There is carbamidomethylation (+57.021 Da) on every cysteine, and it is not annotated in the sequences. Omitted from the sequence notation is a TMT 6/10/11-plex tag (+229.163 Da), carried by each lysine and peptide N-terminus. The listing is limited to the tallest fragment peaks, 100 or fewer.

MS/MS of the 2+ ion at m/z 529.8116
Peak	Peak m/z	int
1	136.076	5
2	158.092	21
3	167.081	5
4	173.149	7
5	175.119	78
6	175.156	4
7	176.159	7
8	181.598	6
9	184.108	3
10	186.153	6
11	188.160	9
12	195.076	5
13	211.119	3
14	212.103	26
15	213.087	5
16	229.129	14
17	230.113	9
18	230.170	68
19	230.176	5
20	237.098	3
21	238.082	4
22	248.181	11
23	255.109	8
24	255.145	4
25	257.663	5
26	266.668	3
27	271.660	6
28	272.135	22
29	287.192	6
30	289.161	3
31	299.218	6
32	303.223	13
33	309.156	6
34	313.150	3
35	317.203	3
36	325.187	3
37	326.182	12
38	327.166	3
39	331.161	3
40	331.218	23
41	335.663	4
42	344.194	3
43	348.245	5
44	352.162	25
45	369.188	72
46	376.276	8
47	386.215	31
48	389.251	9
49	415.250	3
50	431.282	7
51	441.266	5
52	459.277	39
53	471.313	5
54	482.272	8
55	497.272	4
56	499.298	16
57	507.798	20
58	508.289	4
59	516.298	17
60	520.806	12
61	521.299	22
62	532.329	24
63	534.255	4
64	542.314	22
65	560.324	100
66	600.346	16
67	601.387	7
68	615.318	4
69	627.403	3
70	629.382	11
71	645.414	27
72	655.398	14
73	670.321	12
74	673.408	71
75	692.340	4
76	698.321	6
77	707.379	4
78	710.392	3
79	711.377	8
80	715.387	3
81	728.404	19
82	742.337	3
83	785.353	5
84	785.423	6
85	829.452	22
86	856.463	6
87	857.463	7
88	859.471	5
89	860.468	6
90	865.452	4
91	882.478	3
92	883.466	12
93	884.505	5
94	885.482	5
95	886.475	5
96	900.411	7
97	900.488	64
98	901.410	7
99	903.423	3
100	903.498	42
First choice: TQTLPNR
ID confidence: secure
Molecular formula: C42[13C]4H80N13[15N]O14
Calculated mass: 1057.6083 Da
Cleavages seen: 6 of 6
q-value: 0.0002
Protein's organism: Rattus norvegicus
Order taken from the database: none
Explained peaks:
y1-NH3 158.092
y1 175.119
int(PN-CO) 184.108
int(PN) 212.103
int(QT) 230.113
whole tag 230.170
y2-NH3 272.135
y2 289.161
a1 303.223
int(LPN) 325.187
b1 331.218
y3-NH3 369.188
y3 386.215
a2 431.282
b2-H2O 441.266
b2 459.277
y4-NH3 482.272
y4 499.298
precursor-H2O 2+ 520.806
precursor-NH3 2+ 521.299
a3 532.329
b3-H2O 542.314
b3 560.324
y5 600.346
a4 645.414
b4-H2O 655.398
b4 673.408
y6-H2O 710.392
y6-NH3 711.377
y6 728.404
b6 884.505

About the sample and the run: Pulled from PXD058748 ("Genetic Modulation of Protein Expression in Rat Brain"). Material from Rattus norvegicus was analysed. Recorded for this sample: material: whole brain. The peptides come from proteins digested with trypsin. Instrument and fragmentation method: Orbitrap Fusion, HCD.